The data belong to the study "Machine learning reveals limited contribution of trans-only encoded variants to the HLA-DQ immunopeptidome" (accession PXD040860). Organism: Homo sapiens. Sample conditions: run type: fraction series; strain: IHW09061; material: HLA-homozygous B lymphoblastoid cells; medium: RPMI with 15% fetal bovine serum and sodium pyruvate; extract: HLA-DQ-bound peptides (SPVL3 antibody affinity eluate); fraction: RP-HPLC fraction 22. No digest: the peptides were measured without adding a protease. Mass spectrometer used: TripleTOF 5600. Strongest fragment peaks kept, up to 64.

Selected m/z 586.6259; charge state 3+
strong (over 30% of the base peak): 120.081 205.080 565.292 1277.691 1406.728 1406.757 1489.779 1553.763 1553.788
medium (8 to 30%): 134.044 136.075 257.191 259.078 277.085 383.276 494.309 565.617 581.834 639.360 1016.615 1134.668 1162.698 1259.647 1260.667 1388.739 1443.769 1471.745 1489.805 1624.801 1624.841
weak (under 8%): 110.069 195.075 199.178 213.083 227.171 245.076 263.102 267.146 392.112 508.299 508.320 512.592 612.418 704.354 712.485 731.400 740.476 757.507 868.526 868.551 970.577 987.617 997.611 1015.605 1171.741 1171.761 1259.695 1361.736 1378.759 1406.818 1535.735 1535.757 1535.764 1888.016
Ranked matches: {"ILRKTQQFFDEM(+15.99)AD": "99%"}
Mods: oxidation on M12 | Formula: C77H120N20O25S | Precursor mass error: +5.9 ppm | Matched intensity: 65% | Cleavages seen: 11 of 13 | Source protein: V-type proton ATPase 116 kDa subunit a 1 (ATP6V0A1, Q93050) | Position in protein: 131-144 | Species: Homo sapiens | Residues the ladder does not order: K4-T5
Assignments: {"imm(F)": 120.081, "y(1)": 134.044, "a(2)": 199.178, "y(2)": 205.080, "b(2)": 227.171, "int(DE)": 245.076, "int(EM(+15.99)-H2O)": 259.078, "int(FD)": 263.102, "int(EM(+15.99))": 277.085, "b(3)": 383.276, "int(DEM(+15.99))": 392.112, "b(8)(2+)": 508.299, "parent-CH4SO(3+)": 565.292, "parent-CH4SO(3+) iso1": 565.617, "b(9)(2+)": 581.834, "b(5)": 612.418, "b(10)(2+)": 639.360, "a(6)": 712.485, "b(6)": 740.476, "b(7)": 868.526, "a(8)": 987.617, "b(8)-H2O": 997.611, "b(8)": 1015.605, "a(9)": 1134.668, "b(9)": 1162.698, "b(10)-H2O": 1259.695, "b(10)-NH3": 1260.667, "b(10)": 1277.691, "a(11)": 1378.759, "b(11)-H2O": 1388.739, "b(11)": 1406.757, "b(12)-CH4SO": 1489.779, "b(12)-H2O": 1535.764, "b(12)": 1553.788, "b(13)": 1624.801}